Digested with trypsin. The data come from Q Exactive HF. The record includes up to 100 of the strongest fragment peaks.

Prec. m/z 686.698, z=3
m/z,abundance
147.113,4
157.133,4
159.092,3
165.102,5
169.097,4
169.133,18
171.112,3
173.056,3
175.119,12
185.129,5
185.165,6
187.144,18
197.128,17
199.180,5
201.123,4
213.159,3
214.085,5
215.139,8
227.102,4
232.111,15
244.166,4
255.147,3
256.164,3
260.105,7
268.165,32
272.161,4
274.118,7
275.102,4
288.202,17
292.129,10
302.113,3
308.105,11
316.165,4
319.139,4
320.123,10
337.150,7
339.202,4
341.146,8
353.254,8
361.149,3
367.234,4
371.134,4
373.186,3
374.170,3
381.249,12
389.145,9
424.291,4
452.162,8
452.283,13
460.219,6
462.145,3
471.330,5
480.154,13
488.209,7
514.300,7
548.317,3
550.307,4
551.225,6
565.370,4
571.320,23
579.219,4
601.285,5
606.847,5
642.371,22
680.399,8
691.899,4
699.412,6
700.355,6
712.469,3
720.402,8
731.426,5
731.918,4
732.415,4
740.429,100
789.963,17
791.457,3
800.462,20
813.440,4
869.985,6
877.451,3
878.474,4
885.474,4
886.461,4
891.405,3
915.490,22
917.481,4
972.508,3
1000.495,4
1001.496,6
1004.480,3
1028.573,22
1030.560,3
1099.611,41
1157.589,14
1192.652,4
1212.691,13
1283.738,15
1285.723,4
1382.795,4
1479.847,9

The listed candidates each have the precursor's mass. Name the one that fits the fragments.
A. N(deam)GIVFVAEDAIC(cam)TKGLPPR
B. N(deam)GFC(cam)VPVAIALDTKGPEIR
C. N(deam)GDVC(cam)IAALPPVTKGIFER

Choose B, N(deam)GFC(cam)VPVAIALDTKGPEIR. b and y ions with a match: 2 for A, 24 for B and 2 for C.

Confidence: probable
Interpreted peaks: internal-AI-CO (157.133), internal-VP-CO (169.133), internal-VA (171.112), b2 (173.056), y1 (175.119), internal-AI (185.129), internal-VP (197.128), internal-PE (227.102), internal-C(cam)V-CO (232.111), internal-AIA (256.164), internal-C(cam)V (260.105), internal-PVA (268.165), y2 (288.202), a3 (292.129), b3-H2O (302.113), internal-FC(cam) (308.105), b3 (320.123), internal-VPVA (367.234), internal-PVAI (381.249), a4 (452.162), internal-PVAIA (452.283), b4-H2O (462.145), b4 (480.154), y4 (514.300), y10++ (550.307), a5 (551.225), internal-PVAIAL (565.370), y5 (571.320), b5 (579.219), y11++ (606.847), y12++ (642.371), y13++ (691.899), y6 (699.412), y14-H2O++ (731.426), y14-NH3++ (731.918), y14-NH3++ M+1 (732.415), y14++ (740.429), y15++ (789.963), y7 (800.462), y16++ (869.985), y8 (915.490), y9 (1028.573), y10 (1099.611), y11 (1212.691), y12 (1283.738), y13 (1382.795), y14 (1479.847)